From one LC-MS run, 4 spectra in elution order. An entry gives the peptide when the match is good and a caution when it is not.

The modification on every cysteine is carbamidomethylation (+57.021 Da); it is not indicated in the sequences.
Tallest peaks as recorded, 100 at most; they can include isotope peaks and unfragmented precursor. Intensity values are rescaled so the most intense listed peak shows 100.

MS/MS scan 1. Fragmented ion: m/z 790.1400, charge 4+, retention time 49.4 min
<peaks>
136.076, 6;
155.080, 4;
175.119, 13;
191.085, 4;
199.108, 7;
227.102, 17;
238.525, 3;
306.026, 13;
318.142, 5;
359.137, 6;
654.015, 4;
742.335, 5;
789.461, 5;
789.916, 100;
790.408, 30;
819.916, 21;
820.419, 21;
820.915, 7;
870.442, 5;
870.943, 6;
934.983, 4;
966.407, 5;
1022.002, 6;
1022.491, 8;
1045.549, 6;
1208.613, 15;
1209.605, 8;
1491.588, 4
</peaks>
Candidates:
- MSSAISPTPEISSETPGYIYSSNFHAVKR isolated at M+1 (confidence 0.90)
Cleavages seen: 7 of 28
Matched peaks:
  175.119 y1
  1045.549 y9
  1208.613 y10
  819.916 y14^2
  870.442 y15^2
  934.983 y16^2
  1022.002 y18^2
  359.137 b4-18
  191.085 a2
  155.080 int PG
  199.108 int PT
  227.102 int PE
  318.142 int PGY
  136.076 imm Y
  820.419 y14^2 iso1
  820.915 y14^2 iso2
  870.943 y15^2 iso1

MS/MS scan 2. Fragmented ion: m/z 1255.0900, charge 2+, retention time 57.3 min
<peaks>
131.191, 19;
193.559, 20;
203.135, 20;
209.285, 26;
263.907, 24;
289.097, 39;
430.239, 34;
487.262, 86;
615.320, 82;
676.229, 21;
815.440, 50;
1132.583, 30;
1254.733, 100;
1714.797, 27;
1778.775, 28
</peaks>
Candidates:
- SQCQLIDSSEDLGM[Oxidation]ISIQGPASR isolated at M+1 (confidence 0.55)
Matched peaks:
  430.239 y4
  487.262 y5
  615.320 y6
  815.440 y8
  1132.583 y11
  289.097 int QC

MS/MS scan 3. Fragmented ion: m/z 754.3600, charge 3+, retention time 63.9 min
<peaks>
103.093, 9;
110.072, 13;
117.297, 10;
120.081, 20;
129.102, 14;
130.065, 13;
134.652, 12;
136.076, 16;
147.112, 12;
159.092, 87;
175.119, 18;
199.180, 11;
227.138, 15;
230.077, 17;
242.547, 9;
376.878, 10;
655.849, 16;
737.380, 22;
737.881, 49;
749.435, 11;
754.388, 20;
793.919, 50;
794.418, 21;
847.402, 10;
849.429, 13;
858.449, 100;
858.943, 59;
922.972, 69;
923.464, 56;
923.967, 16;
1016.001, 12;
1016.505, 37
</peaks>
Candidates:
- DNWEELYNRYQGGFLISR isolated at M+1 (confidence 0.85)
Cleavages seen: 8 of 17
Matched peaks:
  175.119 y1
  749.435 y7
  655.849 y11^2
  737.380 y12^2
  793.919 y13^2
  858.449 y14^2
  922.972 y15^2
  1016.001 y16^2
  230.077 b2
  849.429 y14-18^2
  120.081 imm F
  136.076 imm Y
  159.092 imm W
  737.881 y12^2 iso1
  794.418 y13^2 iso1
  858.943 y14^2 iso1
  1016.505 y16^2 iso1

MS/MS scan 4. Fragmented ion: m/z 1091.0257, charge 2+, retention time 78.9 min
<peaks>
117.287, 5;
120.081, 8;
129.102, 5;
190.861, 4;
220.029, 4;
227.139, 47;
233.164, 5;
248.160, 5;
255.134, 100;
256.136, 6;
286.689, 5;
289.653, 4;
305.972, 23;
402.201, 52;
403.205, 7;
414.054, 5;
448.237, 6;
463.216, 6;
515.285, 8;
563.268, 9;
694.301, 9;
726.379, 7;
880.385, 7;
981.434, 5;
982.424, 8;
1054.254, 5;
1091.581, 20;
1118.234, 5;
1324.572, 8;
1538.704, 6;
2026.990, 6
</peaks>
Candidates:
- [Delta:H(2)C(2)]-EVFIQTLDDLTWMDAETK (confidence 0.90)
Precursor mass error: +1.0 ppm
Cleavages seen: 11 of 17
Matched peaks:
  248.160 y2
  448.237 y4
  563.268 y5
  694.301 y6
  880.385 y7
  981.434 y8
  1324.572 y11
  1538.704 y13
  255.134 b2
  402.201 b3
  515.285 b4
  129.102 y1-18
  726.379 b6-18
  227.139 a2
  120.081 imm F
  256.136 b2 iso1
  403.205 b3 iso1

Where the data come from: The origin of the sample is Homo sapiens. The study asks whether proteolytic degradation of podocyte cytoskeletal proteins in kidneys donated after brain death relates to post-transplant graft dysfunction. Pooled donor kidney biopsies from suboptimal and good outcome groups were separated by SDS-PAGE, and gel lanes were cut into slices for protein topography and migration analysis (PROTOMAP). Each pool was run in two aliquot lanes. Sample details: run type: fraction series; material: kidney cortex biopsy, pooled; fraction: gel slice 08. The peptides come from proteins digested with trypsin. Instrument: Q Exactive HF.